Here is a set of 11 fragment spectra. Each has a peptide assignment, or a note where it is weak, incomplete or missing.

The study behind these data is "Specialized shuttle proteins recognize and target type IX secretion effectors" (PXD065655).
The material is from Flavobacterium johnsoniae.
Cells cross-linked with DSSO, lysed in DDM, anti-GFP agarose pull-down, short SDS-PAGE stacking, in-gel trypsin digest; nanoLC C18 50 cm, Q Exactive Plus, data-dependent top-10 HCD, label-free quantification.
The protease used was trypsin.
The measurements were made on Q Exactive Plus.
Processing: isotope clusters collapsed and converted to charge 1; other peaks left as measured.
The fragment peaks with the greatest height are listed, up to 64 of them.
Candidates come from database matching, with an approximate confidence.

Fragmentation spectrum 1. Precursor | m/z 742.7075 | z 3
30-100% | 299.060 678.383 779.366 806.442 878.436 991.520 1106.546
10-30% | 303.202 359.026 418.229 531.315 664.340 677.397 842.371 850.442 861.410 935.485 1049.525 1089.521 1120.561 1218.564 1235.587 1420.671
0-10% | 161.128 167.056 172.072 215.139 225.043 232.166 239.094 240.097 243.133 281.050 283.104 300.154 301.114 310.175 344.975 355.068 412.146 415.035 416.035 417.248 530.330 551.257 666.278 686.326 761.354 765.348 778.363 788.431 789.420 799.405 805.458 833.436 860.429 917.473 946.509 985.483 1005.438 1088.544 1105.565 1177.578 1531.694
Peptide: VDDKVLYLTATYGNM[Oxidation]VDYK selected as M+2
Est. probability: 40%
What each peak is: 310.18 [y2], 833.44 [b7], 842.37 [y7], 946.51 [b8], 1005.44 [y8]

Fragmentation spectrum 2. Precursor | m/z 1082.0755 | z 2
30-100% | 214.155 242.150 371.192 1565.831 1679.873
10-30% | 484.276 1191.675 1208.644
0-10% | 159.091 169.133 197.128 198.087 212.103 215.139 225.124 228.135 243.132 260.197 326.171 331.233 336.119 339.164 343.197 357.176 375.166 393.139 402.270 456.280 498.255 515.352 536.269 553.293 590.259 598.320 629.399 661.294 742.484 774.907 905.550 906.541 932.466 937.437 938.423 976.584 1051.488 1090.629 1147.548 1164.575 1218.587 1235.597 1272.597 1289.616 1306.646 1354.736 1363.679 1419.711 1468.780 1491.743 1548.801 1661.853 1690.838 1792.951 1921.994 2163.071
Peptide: [Carbamidomethyl]-AIEINPNYTNAYLNLAALK
Est. probability: 75%
What each peak is: 212.10 [internal NP], 214.16 [a2], 215.14 [internal IE-CO], 225.12 [internal IE-H2O], 228.14 [internal IN], 242.15 [b2], 243.13 [internal IE], 260.20 [y2], 331.23 [y3], 339.16 [internal EIN-H2O], 343.20 [a3], 357.18 [internal EIN], 371.19 [b3], 375.17 [internal PNY], 402.27 [y4], 456.28 [a4], 484.28 [b4], 515.35 [y5], 590.26 [internal PNYTN], 598.32 [b5], 629.40 [y6], 661.29 [internal PNYTNA], 742.48 [y7], 774.91 [y14-NH3++], 905.55 [y8], 976.58 [y9], 1090.63 [y10], 1191.68 [y11], 1354.74 [y12], 1468.78 [y13], 1548.80 [y14-NH3], 1565.83 [y14], 1661.85 [y15-H2O], 1679.87 [y15], 1792.95 [y16], 1921.99 [y17]

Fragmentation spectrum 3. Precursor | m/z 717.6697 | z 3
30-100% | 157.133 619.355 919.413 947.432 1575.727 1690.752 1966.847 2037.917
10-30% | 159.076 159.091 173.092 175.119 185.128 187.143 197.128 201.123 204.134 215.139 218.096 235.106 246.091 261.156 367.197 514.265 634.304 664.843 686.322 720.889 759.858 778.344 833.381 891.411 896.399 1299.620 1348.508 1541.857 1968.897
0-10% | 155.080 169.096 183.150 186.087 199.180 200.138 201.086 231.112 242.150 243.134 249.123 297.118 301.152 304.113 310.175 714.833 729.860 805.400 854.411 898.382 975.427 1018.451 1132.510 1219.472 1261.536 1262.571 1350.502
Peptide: TASTLSTDIENANFD[Carbamidomethyl]FYGK
Est. probability: 90%
What each peak is: 155.08 [b2-H2O], 173.09 [b2], 204.13 [y2], 249.12 [y4-NH3++], 367.20 [y3], 514.27 [y4], 686.32 [y5], 833.38 [y6], 947.43 [y7], 1018.45 [y8], 1132.51 [y9], 1261.54 [y10]

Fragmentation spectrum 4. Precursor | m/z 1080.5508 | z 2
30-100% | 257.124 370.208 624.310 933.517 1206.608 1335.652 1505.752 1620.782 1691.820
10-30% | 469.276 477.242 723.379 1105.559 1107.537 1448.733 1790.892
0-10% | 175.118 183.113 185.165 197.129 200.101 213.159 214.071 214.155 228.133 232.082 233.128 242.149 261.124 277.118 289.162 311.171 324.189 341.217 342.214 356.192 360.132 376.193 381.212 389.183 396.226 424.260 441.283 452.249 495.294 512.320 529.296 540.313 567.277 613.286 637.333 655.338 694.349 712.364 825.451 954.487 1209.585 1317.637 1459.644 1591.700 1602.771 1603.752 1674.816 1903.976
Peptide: GAQLVADGLETD[Carbamidomethyl]PIVFTSNR
Est. probability: 90%
What each peak is: 175.12 [y1], 185.17 [internal LV-CO], 200.10 [internal AQ], 213.16 [internal LV], 214.16 [internal QL-CO], 242.15 [internal QL], 257.12 [b3], 289.16 [y2], 341.22 [internal QLV], 342.21 [a4], 370.21 [b4], 376.19 [y3], 441.28 [a5], 452.25 [b5-NH3], 469.28 [b5], 477.24 [y4], 512.32 [a6], 540.31 [b6], 624.31 [y5], 637.33 [b7-H2O], 655.34 [b7], 694.35 [b8-H2O], 712.36 [b8], 723.38 [y6], 825.45 [b9], 933.52 [y8], 954.49 [b10], 1105.56 [y9], 1206.61 [y10], 1209.59 [b12-H2O], 1317.64 [y11-H2O], 1335.65 [y11], 1448.73 [y12], 1505.75 [y13], 1602.77 [y14-H2O], 1603.75 [y14-NH3], 1620.78 [y14], 1691.82 [y15], 1790.89 [y16], 1903.98 [y17]

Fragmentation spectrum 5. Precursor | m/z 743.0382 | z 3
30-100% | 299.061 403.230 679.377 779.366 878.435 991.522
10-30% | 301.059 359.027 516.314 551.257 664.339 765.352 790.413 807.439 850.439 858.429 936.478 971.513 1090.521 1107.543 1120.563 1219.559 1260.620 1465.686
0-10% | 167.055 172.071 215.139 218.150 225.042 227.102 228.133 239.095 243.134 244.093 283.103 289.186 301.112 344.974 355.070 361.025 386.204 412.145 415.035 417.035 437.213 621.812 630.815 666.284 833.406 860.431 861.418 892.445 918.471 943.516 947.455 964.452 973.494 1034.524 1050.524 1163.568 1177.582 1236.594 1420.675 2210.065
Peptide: IDVFKDMISGLTEDSKNDAK selected as M+1
Est. probability: 40%
What each peak is: 218.15 [y2], 947.46 [b17++], 1120.56 [y10], 1177.58 [y11]

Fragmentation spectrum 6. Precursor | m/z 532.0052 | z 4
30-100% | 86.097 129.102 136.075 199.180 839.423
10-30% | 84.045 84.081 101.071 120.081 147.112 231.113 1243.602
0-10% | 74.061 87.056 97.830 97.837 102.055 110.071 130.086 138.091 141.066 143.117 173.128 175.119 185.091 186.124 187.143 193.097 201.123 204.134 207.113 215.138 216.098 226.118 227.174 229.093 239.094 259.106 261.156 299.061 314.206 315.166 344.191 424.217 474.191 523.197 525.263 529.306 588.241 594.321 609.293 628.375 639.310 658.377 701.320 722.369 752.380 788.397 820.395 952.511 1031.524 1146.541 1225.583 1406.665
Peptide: QFDSQIYPDKDH[Carbamidomethyl]GIYGGK
Est. probability: 65%
Other possibilities: QFDSQIYPDKD[Carbamidomethyl]HGIYGGK - 5%
These differ only in where the modification sits.
What each peak is for the leading candidate: 74.06 [y1++], 84.05 [Imm-Q-NH3], 84.08 [Imm-K-NH3], 86.10 [Imm-L/I], 101.07 [a1], 110.07 [Imm-H], 120.08 [Imm-F], 129.10 [y1-H2O], 130.09 [y1-NH3], 136.08 [Imm-Y], 147.11 [y1], 186.12 [y2-H2O], 204.13 [y2], 216.10 [internal SQ], 259.11 [b2-NH3], 261.16 [y3], 424.22 [y4], 588.24 [b5-H2O], 594.32 [y6], 701.32 [b6-H2O], 788.40 [y7], 1031.52 [y9], 1146.54 [y10], 1225.58 [y11-H2O], 1243.60 [y11], 1406.67 [y12]

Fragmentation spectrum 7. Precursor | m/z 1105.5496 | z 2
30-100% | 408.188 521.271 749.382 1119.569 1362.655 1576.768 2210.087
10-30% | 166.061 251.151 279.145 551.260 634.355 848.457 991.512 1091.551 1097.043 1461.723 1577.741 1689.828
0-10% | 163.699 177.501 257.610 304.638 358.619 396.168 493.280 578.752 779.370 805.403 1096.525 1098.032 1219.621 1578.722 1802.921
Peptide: [Formyl]-HIELIDVNEGASVNSNETIK
Est. probability: 90%
What each peak is: 166.06 [b1], 251.15 [a2], 279.15 [b2], 408.19 [b3], 493.28 [a4], 521.27 [b4], 634.36 [b5], 749.38 [b6], 805.40 [y7], 848.46 [b7], 991.51 [y9], 1091.55 [b9], 1097.04 [precursor-NH3++], 1119.57 [y11], 1362.66 [y13], 1461.72 [y14], 1576.77 [y15], 1689.83 [y16], 1802.92 [y17], 2210.09 [precursor]

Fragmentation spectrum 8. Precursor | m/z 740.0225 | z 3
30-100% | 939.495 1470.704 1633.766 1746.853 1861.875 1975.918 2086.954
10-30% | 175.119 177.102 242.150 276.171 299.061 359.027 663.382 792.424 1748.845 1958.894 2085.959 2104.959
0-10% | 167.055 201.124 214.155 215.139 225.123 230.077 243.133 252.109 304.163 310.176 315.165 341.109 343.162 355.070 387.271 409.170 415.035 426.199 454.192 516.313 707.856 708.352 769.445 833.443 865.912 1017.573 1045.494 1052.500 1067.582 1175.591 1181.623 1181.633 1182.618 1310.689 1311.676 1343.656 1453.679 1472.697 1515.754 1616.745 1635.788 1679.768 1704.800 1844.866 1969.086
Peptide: IQNDIYC[Carbamidomethyl]ENKFEFELVR selected as M+1
Est. probability: 70%
Other possibilities: IQN[Deamidated]DIYC[Carbamidomethyl]ENKFEFELVR - 15%
What each peak is for the leading candidate: 175.12 [y1], 214.16 [a2], 215.14 [internal EL-CO], 225.12 [b2-NH3], 230.08 [internal ND], 242.15 [b2], 243.13 [internal EL], 276.17 [internal KF], 343.16 [internal NDI], 387.27 [y3], 454.19 [b4-NH3], 516.31 [y4], 663.38 [y5], 792.42 [y6], 939.50 [y7], 1052.50 [y16++], 1067.58 [y8], 1181.63 [y9], 1453.68 [y11-NH3], 1470.70 [y11], 1616.75 [y12-NH3], 1633.77 [y12], 1746.85 [y13], 1844.87 [y14-NH3], 1861.88 [y14], 1958.89 [y15-NH3], 1975.92 [y15], 2085.96 [y16-H2O], 2086.95 [y16-NH3]

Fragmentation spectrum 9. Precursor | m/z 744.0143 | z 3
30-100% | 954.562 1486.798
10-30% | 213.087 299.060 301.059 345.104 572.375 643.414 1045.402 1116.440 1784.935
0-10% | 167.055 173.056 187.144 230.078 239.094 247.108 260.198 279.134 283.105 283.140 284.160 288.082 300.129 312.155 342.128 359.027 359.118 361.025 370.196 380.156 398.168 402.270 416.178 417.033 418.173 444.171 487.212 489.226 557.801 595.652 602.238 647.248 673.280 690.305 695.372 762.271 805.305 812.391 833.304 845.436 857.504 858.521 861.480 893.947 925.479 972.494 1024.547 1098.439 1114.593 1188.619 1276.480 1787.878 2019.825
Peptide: DGDGVAD[Carbamidomethyl]KDDAC[Carbamidomethyl]PDVAGLAALK
Est. probability: 20%
Other possibilities: DGDGVADKD[Carbamidomethyl]DAC[Carbamidomethyl]PDVAGLAALK - 20%; DGDGVADKDD[Carbamidomethyl]AC[Carbamidomethyl]PDVAGLAALK - 20%; DGDGVADK[Carbamidomethyl]DDAC[Carbamidomethyl]PDVAGLAALK - 5%
These differ only in where the modification sits.
What each peak is for the leading candidate: 173.06 [b2], 213.09 [internal PD], 230.08 [internal GDG], 260.20 [y2], 288.08 [b3], 312.16 [internal PDV], 345.10 [b4], 402.27 [y4], 416.18 [a5], 444.17 [b5], 487.21 [internal AD[Carbamidomethyl]KD], 557.80 [y11++], 572.38 [y6], 643.41 [y7], 857.50 [y9], 893.95 [y17++], 954.56 [y10], 1045.40 [b10], 1098.44 [b11-H2O], 1114.59 [y11], 1116.44 [b11], 1276.48 [b12]

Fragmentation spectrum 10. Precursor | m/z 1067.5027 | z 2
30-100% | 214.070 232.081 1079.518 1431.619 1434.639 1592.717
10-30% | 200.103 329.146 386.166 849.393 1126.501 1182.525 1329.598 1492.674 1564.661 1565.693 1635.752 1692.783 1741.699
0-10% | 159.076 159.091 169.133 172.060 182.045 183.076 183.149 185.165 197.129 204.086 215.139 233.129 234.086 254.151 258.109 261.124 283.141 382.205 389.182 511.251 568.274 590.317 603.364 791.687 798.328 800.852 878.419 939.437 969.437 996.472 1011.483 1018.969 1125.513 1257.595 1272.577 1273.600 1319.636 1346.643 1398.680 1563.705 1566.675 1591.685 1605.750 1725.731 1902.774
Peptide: AQEISIYFGEFSD[Carbamidomethyl]NDITK
Est. probability: 70%
What each peak is: 183.08 [b2-NH3], 200.10 [b2], 329.15 [b3], 511.25 [b5-H2O], 590.32 [y5], 849.39 [y7], 996.47 [y8], 1125.51 [y9], 1182.53 [y10], 1329.60 [y11], 1492.67 [y12], 1605.75 [y13], 1692.78 [y14]

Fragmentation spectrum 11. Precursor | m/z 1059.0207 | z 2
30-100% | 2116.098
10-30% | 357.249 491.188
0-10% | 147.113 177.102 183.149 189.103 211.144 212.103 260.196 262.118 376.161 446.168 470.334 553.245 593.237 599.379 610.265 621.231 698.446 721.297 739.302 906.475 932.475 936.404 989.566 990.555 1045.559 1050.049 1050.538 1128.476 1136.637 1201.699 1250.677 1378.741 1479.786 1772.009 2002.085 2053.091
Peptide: [Carbamidomethyl]-FGNDFTQNFYQVEIPLK
Est. probability: 70%
What each peak is: 147.11 [y1], 177.10 [a1], 260.20 [y2], 262.12 [b2], 357.25 [y3], 376.16 [b3], 470.33 [y4], 491.19 [b4], 599.38 [y5], 621.23 [b5-NH3], 698.45 [y6], 721.30 [b6-H2O], 739.30 [b6], 989.57 [y8], 1128.48 [b9], 1136.64 [y9], 1250.68 [y10], 1378.74 [y11], 1479.79 [y12]